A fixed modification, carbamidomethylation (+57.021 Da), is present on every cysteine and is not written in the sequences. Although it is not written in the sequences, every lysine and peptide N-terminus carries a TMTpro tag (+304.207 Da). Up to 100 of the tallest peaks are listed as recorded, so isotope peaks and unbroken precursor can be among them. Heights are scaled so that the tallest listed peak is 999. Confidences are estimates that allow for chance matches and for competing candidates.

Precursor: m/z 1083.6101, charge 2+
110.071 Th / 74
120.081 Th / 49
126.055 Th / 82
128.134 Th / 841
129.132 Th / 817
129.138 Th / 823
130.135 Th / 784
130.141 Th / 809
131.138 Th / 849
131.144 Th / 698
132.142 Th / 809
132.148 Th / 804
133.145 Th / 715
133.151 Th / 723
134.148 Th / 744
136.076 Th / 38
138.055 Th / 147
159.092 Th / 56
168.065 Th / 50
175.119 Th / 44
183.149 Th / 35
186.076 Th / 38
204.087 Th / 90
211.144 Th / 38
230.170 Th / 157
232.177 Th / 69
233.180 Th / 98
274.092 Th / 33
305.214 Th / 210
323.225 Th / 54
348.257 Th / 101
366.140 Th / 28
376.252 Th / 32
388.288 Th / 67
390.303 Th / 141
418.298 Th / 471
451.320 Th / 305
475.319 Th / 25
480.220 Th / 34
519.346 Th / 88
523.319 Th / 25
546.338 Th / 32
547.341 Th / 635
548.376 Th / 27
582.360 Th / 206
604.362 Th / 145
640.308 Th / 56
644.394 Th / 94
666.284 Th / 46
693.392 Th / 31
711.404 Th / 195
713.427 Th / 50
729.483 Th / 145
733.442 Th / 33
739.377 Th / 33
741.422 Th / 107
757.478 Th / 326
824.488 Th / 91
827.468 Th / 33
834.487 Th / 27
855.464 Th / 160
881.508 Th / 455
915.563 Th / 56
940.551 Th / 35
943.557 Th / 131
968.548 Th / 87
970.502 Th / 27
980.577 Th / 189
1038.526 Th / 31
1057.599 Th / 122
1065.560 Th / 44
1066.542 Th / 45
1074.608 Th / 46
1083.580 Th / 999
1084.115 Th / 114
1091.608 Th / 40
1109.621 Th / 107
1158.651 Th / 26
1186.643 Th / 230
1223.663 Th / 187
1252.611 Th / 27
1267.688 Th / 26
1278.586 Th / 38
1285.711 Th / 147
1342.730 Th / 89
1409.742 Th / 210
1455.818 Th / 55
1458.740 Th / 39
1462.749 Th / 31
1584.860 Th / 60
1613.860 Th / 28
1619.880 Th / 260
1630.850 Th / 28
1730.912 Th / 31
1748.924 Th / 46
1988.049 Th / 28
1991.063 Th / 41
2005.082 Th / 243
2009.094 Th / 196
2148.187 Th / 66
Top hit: LEPIWNEVGLEMK (99%)
Modifications: only the fixed ones
Elemental formula: C87[13C]14H162N18[15N]4O27S
Calculated monoisotopic mass: 2165.2052 Da
Mass error: +0.2 ppm
Explained intensity: 78%
Cleavages seen: 12 of 12
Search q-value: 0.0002
Observed mass: 2165.206 Da
Ions assigned:
* 451.320 = y1
* 582.360 = y2
* 711.404 = y3
* 824.488 = y4
* 881.508 = y5
* 980.577 = y6
* 1109.621 = y7
* 1223.663 = y8
* 1409.742 = y9
* 1619.880 = y11
* 1748.924 = y12
* 418.298 = b1
* 547.341 = b2
* 644.394 = b3
* 757.478 = b4
* 943.557 = b5
* 1057.599 = b6
* 1186.643 = b7
* 1285.711 = b8
* 1342.730 = b9
* 1455.818 = b10
* 1584.860 = b11
* 693.392 = y3-H2O
* 1091.608 = y7-H2O
* 1730.912 = y12-H2O
* 390.303 = a1
* 519.346 = a2
* 729.483 = a4
* 915.563 = a5
* 1158.651 = a7
* 1074.608 = p-H2O(2+)
* 183.149 = internal PI-CO
* 211.144 = internal PI
* 640.308 = internal PIWNE
* 739.377 = internal PIWNEV
* 159.092 = W immonium
* 305.214 = intact tag
* 128.134 = reporter
* 129.132 = reporter
* 129.138 = reporter
* 130.135 = reporter
* 130.141 = reporter
* 131.138 = reporter
* 131.144 = reporter
* 132.142 = reporter
* 132.148 = reporter
* 133.145 = reporter
* 133.151 = reporter
* 134.148 = reporter

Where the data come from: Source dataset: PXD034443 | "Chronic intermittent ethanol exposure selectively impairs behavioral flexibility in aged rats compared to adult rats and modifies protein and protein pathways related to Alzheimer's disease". Sample species: Rattus norvegicus. Sample details: material: hippocampus; time: aged (70 weeks old at start); tmt mix: ethanol gavage and water gavage rats; fraction: 17. The digestion used trypsin. Spectra from Q Exactive HF.